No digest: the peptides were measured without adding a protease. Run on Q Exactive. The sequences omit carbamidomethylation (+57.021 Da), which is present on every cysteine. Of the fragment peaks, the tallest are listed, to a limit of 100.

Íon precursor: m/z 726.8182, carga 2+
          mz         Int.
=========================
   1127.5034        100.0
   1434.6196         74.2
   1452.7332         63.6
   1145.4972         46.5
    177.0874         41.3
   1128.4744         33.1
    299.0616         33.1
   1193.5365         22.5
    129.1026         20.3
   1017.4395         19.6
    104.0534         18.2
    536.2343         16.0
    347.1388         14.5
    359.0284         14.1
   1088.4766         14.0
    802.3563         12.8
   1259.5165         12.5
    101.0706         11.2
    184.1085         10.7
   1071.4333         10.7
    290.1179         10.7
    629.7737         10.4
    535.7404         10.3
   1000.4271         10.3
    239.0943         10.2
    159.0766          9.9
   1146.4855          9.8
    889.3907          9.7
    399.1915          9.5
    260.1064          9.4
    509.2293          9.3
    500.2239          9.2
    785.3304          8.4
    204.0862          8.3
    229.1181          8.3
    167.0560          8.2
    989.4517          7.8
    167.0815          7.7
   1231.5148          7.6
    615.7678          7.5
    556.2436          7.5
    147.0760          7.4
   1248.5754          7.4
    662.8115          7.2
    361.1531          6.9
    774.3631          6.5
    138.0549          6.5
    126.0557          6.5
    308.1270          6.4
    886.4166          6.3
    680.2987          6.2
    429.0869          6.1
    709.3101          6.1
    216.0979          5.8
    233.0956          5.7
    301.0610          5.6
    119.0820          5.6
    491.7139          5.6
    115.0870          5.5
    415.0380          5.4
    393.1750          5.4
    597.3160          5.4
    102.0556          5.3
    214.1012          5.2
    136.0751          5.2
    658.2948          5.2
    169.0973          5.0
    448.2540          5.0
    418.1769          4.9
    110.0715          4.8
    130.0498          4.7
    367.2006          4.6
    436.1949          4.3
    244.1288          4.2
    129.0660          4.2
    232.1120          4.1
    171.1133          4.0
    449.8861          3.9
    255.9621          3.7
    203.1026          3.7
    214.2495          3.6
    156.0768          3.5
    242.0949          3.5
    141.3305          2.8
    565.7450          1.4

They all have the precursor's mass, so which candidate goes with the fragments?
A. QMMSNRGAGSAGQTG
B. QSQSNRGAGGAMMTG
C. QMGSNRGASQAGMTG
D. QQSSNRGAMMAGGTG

Candidate C. A count of matched b and y ions gives 3 for A, 5 for B, 10 for C and 1 for D.

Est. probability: 0.99
Assigned peaks:
  101.0706 a1
  104.0534 imm M
  129.0660 internal GA
  159.0766 y2-H2O
  177.0874 y2
  216.0979 internal SQ
  232.1120 a2
  233.0956 internal MT
  242.0949 b2-H2O
  260.1064 b2
  290.1179 y3-H2O
  308.1270 y3
  347.1388 y4-H2O
  361.1531 internal AGMT
  393.1750 b8-NH3++
  418.1769 y5-H2O
  436.1949 b9-H2O++
  500.2239 b10-H2O++
  509.2293 b10++
  535.7404 b11-H2O++
  536.2343 b11-NH3++
  629.7737 b13-H2O++
  680.2987 b14-H2O++
  774.3631 a8
  785.3304 b8-NH3
  802.3563 b8
  889.3907 b9
  989.4517 a10
  1000.4271 b10-NH3
  1017.4395 b10
  1088.4766 b11
  1127.5034 b12-H2O
  1128.4744 b12-NH3
  1145.4972 b12
  1193.5365 y13
  1259.5165 b13-NH3